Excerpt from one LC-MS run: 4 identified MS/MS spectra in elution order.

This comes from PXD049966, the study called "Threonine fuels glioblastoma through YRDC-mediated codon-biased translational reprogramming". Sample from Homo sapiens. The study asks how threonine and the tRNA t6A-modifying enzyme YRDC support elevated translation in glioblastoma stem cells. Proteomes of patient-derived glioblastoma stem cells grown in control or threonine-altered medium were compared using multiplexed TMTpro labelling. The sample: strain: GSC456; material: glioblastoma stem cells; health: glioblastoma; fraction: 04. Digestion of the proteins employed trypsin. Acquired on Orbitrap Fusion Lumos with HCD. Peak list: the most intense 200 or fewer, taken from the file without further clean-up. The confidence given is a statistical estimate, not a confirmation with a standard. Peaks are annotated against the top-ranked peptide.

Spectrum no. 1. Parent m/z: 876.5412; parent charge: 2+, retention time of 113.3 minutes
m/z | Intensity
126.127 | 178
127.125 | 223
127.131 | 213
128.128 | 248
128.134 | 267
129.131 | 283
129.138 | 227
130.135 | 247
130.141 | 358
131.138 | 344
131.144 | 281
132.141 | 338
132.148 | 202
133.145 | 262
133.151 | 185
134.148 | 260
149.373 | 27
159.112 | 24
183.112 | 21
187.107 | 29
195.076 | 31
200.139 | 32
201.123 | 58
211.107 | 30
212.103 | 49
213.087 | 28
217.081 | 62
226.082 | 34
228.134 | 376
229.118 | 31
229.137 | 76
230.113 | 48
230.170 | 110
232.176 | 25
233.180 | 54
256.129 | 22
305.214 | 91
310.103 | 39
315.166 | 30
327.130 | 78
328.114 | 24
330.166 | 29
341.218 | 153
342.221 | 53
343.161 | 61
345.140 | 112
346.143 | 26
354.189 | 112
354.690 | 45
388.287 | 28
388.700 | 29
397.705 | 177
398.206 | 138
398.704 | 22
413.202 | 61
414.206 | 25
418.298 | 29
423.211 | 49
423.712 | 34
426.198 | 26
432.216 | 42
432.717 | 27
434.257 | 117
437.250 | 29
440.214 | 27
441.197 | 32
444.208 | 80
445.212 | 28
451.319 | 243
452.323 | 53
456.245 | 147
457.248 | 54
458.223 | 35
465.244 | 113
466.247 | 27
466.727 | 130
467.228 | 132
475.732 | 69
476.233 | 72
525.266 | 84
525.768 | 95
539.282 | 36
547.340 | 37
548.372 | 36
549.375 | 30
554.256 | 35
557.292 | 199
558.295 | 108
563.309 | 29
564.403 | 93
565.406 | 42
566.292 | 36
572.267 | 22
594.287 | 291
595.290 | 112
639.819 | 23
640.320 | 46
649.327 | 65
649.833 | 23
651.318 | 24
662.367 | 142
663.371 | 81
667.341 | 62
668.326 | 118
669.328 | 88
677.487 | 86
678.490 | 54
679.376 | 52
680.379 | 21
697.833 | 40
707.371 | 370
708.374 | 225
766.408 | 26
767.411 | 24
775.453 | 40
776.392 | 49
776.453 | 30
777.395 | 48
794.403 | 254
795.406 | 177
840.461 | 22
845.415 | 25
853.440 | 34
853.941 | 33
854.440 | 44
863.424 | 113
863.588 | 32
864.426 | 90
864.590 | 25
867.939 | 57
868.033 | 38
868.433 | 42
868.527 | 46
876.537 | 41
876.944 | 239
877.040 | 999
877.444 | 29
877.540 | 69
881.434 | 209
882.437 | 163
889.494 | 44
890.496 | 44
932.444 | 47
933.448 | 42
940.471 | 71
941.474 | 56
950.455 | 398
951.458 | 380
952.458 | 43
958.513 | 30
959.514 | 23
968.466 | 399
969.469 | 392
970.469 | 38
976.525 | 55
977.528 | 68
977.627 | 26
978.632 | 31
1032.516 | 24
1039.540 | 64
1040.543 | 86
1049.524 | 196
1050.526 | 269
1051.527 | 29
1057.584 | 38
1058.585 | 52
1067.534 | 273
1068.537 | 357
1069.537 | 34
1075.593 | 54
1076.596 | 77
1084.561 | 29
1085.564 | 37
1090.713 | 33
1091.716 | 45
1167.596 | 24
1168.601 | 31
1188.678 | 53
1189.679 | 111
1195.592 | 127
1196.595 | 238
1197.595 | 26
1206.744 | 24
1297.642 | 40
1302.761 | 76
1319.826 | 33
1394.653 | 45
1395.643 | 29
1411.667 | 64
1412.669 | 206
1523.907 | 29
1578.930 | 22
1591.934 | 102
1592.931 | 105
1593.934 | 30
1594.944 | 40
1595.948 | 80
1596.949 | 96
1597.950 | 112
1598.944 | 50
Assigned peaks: 451.319 y1 +K[TMTpro]; 564.403 y2 +L; 677.487 y3 +L; 863.588 y5 +SV; 977.627 y6 +N; 1090.713 y7 +L; 434.257 b1 +[TMTpro]-E; 547.340 b2 +L; 662.367 b3 +D; 775.453 b4 +L; 889.494 b5 +N; 976.525 b6 +S; 1075.593 b7 +V; 1188.678 b8 +L; 958.513 b6-H2O; 1057.584 b7-H2O; 868.033 p-NH3 2+; 876.537 p 2+; 305.214 tag ion; 126.127 reporter; 127.125 reporter; 127.131 reporter; 128.128 reporter; 128.134 reporter; 129.131 reporter; 129.138 reporter; 130.135 reporter; 130.141 reporter; 131.138 reporter; 131.144 reporter; 132.141 reporter; 132.148 reporter; 133.145 reporter; 133.151 reporter; 134.148 reporter; 452.323 y1 isotope; 565.406 y2 isotope; 663.371 b3 isotope; 678.490 y3 isotope; 776.453 b4 isotope; 864.590 y5 isotope; 868.527 p-NH3 2+ isotope; 890.496 b5 isotope; 959.514 b6-H2O isotope; 977.528 b6 isotope; 978.632 y6 isotope; 1091.716 y7 isotope
Possible sequences: {"[TMTpro]-ELDLNSVLLK[TMTpro]": "90%"}
Molecular formula: C67[13C]14H140N14[15N]4O23
Precursor error: -0.6 ppm
Matched intensity: 30%
Source protein: Ribonuclease T2 (RNASET2, O00584)
Residues whose order the peaks leave open: none

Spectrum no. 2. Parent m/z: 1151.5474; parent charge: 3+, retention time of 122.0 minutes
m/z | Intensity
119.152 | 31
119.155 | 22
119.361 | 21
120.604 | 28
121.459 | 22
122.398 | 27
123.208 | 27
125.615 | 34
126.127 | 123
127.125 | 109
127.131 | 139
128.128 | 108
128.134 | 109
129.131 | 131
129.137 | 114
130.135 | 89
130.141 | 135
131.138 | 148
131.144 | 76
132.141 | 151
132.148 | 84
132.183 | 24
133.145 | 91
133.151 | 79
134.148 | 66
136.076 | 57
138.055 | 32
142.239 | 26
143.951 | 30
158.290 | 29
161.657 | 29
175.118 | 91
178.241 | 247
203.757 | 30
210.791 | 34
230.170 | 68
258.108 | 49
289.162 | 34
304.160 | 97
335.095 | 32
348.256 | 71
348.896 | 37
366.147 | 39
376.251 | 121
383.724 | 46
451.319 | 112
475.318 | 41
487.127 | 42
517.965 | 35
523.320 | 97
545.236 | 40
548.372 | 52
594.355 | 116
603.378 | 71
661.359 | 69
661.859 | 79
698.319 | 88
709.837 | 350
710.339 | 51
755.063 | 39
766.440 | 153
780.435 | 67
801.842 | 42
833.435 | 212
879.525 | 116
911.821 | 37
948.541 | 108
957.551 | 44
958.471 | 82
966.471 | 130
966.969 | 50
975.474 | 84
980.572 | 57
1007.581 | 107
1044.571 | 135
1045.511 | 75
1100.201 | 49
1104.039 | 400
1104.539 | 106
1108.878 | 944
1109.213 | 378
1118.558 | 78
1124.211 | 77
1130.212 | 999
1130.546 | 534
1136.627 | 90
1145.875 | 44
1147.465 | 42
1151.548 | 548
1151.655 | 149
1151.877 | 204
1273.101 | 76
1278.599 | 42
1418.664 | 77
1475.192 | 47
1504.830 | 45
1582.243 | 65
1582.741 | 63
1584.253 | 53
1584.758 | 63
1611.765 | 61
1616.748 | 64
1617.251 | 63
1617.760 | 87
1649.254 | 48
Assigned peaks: 175.118 y1 +R; 304.160 y2 +E; 833.435 y7; 1045.511 y9 +PD; 1418.664 y12 +C[Carbamidomethyl]GR; 709.837 y12 2+; 1104.039 y20 2+; 376.251 b1 +[TMTpro]-A; 523.320 b2 +F; 594.355 b3 +A; 780.435 b4 +W; 348.256 a1; 1130.212 p-CH4SO 3+; 1145.875 p-NH3 3+; 1151.548 p 3+; 136.076 imm Y; 126.127 reporter; 127.125 reporter; 127.131 reporter; 128.128 reporter; 128.134 reporter; 129.131 reporter; 129.137 reporter; 130.135 reporter; 130.141 reporter; 131.138 reporter; 131.144 reporter; 132.141 reporter; 132.148 reporter; 133.145 reporter; 133.151 reporter; 134.148 reporter; 710.339 y12 2+ isotope; 1104.539 y20 2+ isotope; 1130.546 p-CH4SO 3+ isotope; 1151.877 p 3+ isotope
Possible sequences: {"[TMTpro]-AFAWM[Oxidation]M[Oxidation]GDGVLYGALDC[Carbamidomethyl]GRPDSLLSEER": "90%"}
Molecular formula: C143[13C]7H231N37[15N]2O48S3
Precursor error: +0.9 ppm
Matched intensity: 53%
Source protein: Vacuolar protein sorting-associated protein 18 homolog (VPS18, Q9P253)
Residues whose order the peaks leave open: M5-D8, G9-D16, C17-R19, P20-D21, S22-E26

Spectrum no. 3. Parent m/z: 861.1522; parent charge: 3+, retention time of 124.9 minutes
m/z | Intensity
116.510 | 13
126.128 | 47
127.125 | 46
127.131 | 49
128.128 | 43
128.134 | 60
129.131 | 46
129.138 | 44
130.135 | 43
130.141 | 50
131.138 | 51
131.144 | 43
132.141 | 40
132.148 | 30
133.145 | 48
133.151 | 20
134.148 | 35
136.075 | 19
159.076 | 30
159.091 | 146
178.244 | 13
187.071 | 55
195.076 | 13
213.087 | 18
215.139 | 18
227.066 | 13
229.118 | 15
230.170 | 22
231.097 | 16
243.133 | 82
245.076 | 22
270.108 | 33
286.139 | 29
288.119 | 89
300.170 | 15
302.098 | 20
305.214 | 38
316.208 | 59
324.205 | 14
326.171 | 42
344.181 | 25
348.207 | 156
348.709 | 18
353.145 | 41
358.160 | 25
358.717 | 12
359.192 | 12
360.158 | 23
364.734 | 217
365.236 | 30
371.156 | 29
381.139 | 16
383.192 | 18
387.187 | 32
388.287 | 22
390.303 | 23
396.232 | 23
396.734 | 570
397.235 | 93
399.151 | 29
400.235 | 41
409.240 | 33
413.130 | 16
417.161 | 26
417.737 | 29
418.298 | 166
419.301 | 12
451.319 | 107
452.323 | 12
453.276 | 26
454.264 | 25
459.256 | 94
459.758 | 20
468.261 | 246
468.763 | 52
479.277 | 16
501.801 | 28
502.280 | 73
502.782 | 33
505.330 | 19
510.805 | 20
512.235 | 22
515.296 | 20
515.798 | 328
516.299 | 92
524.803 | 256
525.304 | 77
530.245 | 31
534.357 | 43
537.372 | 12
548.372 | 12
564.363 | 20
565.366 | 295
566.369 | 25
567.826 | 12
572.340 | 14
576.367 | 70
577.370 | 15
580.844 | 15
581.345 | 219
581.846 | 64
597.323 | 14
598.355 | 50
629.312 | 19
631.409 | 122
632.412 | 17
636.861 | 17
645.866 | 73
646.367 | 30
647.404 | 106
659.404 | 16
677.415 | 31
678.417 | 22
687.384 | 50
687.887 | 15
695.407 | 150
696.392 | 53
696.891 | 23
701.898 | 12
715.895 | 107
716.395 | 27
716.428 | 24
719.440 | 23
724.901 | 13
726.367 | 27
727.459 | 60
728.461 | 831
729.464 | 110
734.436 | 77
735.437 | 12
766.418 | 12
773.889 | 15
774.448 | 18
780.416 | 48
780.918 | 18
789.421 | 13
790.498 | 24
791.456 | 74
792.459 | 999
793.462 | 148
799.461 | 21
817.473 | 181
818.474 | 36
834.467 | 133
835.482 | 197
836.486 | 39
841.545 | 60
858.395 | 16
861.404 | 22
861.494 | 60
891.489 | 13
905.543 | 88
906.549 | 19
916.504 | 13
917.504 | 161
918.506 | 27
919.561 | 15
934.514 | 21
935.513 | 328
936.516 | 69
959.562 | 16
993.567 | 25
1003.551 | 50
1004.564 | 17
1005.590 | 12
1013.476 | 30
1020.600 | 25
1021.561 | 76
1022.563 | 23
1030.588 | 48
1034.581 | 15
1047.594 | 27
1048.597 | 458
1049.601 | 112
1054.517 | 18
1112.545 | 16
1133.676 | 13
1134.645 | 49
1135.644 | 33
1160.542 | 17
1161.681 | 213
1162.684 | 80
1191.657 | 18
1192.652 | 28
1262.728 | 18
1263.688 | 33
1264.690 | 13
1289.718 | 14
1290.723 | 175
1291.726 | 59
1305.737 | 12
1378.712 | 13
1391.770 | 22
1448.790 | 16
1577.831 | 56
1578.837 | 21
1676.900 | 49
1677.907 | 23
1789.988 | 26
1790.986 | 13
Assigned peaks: 451.319 y1 +K[TMTpro]; 598.355 y2 +M[Oxidation]; 695.407 y3 +P; 348.207 y3 2+; 792.459 y4 +P; 396.734 y4 2+; 905.543 y5 +I; 453.276 y5 2+; 418.298 b1 +[TMTpro]-I; 565.366 b2 +F; 719.440 b4 +PG; 834.467 b5 +D; 935.513 b6 +T; 1048.597 b7 +I; 1161.681 b8 +L; 1290.723 b9 +E; 1391.770 b10 +T; 1448.790 b11 +G; 1577.831 b12 +E; 1676.900 b13 +V; 1789.988 b14 +I; 534.357 y2-CH4SO; 631.409 y3-CH4SO; 316.208 y3-CH4SO 2+; 728.461 y4-CH4SO; 774.448 y4-H2O; 364.734 y4-CH4SO 2+; 841.545 y5-CH4SO; 917.504 b6-H2O; 1030.588 b7-H2O; 390.303 a1; 537.372 a2; 1020.600 a7; 1262.728 a9; 159.076 int(TG); 187.071 int(GE); 213.087 int(ET-H2O); 215.139 int(TI); 229.118 int(EV); 231.097 int(ET); 243.133 int(LE); 270.108 int(PGD); 286.139 int(GEV); 288.119 int(ETG); 326.171 int(LET-H2O); 344.181 int(LET); 371.156 int(PGDT); 387.187 int(GDTI); 417.161 int(ETGE); 597.323 int(PGDTIL); 305.214 tag ion; 126.128 reporter; 127.125 reporter; 127.131 reporter; 128.128 reporter; 128.134 reporter; 129.131 reporter; 129.138 reporter; 130.135 reporter; 130.141 reporter; 131.138 reporter; 131.144 reporter; 132.141 reporter; 132.148 reporter; 133.145 reporter; 133.151 reporter; 134.148 reporter; 348.709 y3 2+ isotope; 365.236 y4-CH4SO 2+ isotope; 397.235 y4 2+ isotope; 419.301 b1 isotope; 452.323 y1 isotope; 566.369 b2 isotope; 632.412 y3-CH4SO isotope; 729.464 y4-CH4SO isotope; 793.462 y4 isotope; 906.549 y5 isotope; 918.506 b6-H2O isotope; 936.516 b6 isotope; 1049.601 b7 isotope; 1162.684 b8 isotope; 1291.726 b9 isotope; 1578.837 b12 isotope; 1677.907 b13 isotope; 1790.986 b14 isotope
Possible sequences: {"[TMTpro]-IFPGDTILETGEVIPPM[Oxidation]K[TMTpro]": "99%"}
Molecular formula: C106[13C]14H195N21[15N]4O34S
Precursor error: -0.9 ppm
Matched intensity: 62%
Source protein: NADH dehydrogenase [ubiquinone] 1 beta subcomplex subunit 6 (NDUFB6, O95139)
Residues whose order the peaks leave open: P3-G4

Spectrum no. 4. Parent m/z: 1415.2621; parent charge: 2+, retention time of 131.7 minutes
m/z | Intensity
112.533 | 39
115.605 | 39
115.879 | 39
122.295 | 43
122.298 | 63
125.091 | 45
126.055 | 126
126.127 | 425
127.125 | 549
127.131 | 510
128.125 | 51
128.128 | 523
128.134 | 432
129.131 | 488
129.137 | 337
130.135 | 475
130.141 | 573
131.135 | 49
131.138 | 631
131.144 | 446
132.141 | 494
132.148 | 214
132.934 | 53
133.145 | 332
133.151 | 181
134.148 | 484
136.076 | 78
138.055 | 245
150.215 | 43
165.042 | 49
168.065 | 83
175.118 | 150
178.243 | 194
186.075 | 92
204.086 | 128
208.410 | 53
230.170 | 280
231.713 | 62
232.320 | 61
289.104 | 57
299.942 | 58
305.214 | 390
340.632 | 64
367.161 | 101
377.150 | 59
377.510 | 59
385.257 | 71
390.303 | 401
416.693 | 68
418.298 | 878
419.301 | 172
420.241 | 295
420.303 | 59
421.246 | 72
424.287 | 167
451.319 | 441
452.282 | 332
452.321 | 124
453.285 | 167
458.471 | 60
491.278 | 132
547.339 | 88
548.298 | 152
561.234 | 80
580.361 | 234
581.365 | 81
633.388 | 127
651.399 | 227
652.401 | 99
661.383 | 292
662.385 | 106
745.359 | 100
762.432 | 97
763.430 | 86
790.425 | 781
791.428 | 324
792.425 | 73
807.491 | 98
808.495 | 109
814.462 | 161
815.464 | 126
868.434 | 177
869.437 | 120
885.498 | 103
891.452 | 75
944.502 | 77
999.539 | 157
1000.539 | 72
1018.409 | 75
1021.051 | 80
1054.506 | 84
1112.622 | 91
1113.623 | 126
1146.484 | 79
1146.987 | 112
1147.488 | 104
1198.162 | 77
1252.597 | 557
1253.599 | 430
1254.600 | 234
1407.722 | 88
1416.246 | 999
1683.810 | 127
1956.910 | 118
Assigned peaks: 451.319 y1 +K[TMTpro]; 580.361 y2 +E; 651.399 y3 +A; 814.462 y4 +Y; 885.498 y5 +A; 999.539 y6 +N; 1112.622 y7 +L; 420.241 b1 +[TMTpro]-D; 491.278 b2 +A; 548.298 b3 +G; 661.383 b4 +I; 790.425 b5 +E; 944.502 b7 +PG; 633.388 y3-H2O; 762.432 a5; 367.161 int(PGPD); 136.076 imm Y; 305.214 tag ion; 126.127 reporter; 127.125 reporter; 127.131 reporter; 128.125 reporter; 128.128 reporter; 128.134 reporter; 129.131 reporter; 129.137 reporter; 130.135 reporter; 130.141 reporter; 131.135 reporter; 131.138 reporter; 131.144 reporter; 132.141 reporter; 132.148 reporter; 133.145 reporter; 133.151 reporter; 134.148 reporter; 421.246 b1 isotope; 452.321 y1 isotope; 581.365 y2 isotope; 652.401 y3 isotope; 662.385 b4 isotope; 763.430 a5 isotope; 791.428 b5 isotope; 792.425 b5 2nd isotope; 815.464 y4 isotope; 1000.539 y6 isotope
Possible sequences: {"[TMTpro]-DAGIEPGPDTYLALLNAYAEK[TMTpro]": "99%"}
Molecular formula: C116[13C]14H203N25[15N]4O40
Precursor error: +0.1 ppm
Matched intensity: 59%
Source protein: Leucine-rich PPR motif-containing protein, mitochondrial (LRPPRC, P42704)
Residues whose order the peaks leave open: P6-G7, P8-L14